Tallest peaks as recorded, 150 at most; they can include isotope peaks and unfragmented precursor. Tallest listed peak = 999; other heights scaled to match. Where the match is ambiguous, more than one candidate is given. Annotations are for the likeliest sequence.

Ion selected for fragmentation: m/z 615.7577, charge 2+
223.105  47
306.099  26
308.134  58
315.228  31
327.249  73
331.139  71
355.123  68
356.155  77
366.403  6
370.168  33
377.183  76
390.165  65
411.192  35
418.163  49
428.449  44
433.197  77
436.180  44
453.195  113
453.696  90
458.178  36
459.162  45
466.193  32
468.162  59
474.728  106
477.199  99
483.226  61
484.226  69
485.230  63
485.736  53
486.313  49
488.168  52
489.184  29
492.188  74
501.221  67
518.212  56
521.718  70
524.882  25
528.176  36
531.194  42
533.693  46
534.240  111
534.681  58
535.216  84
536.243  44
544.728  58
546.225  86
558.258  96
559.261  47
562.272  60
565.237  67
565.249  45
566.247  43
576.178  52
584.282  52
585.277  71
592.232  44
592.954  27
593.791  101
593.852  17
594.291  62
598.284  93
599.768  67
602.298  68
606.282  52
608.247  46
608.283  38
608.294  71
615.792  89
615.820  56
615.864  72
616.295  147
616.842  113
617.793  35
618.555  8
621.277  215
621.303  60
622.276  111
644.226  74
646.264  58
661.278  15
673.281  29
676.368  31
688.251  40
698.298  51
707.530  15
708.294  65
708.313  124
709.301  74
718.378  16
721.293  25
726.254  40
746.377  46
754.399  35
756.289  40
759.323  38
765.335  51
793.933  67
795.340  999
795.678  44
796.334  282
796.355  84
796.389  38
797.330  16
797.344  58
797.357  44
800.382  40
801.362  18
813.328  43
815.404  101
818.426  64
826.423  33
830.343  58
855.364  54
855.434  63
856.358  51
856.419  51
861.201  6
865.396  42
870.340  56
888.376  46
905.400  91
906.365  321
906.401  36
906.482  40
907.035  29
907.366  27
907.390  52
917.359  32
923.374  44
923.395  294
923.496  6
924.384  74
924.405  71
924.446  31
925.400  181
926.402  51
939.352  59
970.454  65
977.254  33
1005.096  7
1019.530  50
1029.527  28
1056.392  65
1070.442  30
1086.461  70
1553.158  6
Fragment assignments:
mz,ion
433.197,y3
534.240,y4
621.277,y5
708.313,y6
795.340,y7
923.395,y8
1086.461,y9
436.180,b4
1056.392,b10
905.400,y8-H2O
906.365,y8-NH3
453.195,y8-H2O(2+)
535.216,y9-NH3(2+)
418.163,b4-H2O
592.232,b6-H2O
453.696,y8-H2O(2+) iso1
622.276,y5 iso1
906.401,y8-H2O iso1
924.405,y8 iso1
Plausible peptides:
#1 GSYQSSSTEER, 99%
Chemical formula: C48H75N15O23; Error: -12.3 ppm; Share of listed intensity explained: 31%; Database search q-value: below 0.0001; Order not shown by the fragments: G1-S2

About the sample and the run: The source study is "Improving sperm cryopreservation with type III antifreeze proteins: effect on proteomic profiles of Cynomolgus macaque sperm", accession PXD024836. Protease: trypsin. Acquisition was done on timsTOF Pro.